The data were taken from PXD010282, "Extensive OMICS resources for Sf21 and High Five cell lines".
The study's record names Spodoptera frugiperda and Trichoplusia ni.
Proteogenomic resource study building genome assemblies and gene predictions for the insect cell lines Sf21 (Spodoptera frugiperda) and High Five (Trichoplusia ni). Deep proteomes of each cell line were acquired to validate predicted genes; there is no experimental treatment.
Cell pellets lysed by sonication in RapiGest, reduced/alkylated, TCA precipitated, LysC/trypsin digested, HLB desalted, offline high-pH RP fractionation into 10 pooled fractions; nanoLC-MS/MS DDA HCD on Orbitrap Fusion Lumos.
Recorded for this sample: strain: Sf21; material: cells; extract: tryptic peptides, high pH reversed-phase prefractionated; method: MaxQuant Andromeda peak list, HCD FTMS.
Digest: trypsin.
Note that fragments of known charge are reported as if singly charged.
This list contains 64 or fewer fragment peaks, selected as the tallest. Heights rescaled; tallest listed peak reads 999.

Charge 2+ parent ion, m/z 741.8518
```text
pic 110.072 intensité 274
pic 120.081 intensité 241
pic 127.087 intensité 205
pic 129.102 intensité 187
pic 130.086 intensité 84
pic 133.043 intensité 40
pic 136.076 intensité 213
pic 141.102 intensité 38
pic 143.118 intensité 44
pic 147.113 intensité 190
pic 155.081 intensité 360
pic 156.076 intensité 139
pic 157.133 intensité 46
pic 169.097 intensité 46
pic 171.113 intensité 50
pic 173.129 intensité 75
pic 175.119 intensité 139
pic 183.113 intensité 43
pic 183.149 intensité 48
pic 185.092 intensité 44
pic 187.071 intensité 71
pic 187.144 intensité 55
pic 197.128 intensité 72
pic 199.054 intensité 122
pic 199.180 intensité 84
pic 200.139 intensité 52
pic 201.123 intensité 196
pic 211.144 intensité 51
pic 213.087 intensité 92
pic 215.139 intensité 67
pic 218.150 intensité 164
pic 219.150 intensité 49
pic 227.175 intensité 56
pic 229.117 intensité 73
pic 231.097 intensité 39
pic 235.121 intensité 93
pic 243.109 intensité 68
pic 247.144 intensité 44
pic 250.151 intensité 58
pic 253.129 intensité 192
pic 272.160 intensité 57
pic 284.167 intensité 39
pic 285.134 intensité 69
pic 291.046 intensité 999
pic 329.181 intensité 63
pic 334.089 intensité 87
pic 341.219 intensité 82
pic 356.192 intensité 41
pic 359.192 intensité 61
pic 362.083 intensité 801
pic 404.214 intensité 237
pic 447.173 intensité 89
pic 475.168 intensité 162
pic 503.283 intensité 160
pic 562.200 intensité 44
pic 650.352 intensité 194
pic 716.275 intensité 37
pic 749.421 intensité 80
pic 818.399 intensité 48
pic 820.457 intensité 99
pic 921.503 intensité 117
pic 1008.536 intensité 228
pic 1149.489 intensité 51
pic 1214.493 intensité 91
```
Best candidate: C[Pyro-carbamidomethyl]M[Oxidation]ALSTAVFVGEAK 90%
Modified residues: cyclised carbamidomethylation on C1 and oxidation on M2
Calculated mass: 1481.6894 Da
Error: -0.3 ppm
Share of listed intensity explained: 60%
Neutral mass: 1481.689 Da
Fragment annotation: 120.081 [Imm-F] | 129.102 [y1-H2O] | 130.086 [y1-NH3] | 143.118 [int AV-CO] | 147.113 [y1] | 171.113 [int AV] | 187.071 [int GE] | 200.139 [y2-H2O] | 201.123 [y2-NH3] | 218.150 [y2] | 219.150 [int VF-CO] | 247.144 [int VF] | 272.160 [int ALS] | 291.046 [b2] | 329.181 [y3-H2O] | 334.089 [a3] | 359.192 [int STAV] | 362.083 [b3] | 404.214 [y4] | 447.173 [a4] | 475.168 [b4] | 503.283 [y5] | 562.200 [b5] | 650.352 [y6] | 716.275 [b7-H2O] | 749.421 [y7] | 820.457 [y8] | 921.503 [y9] | 1008.536 [y10]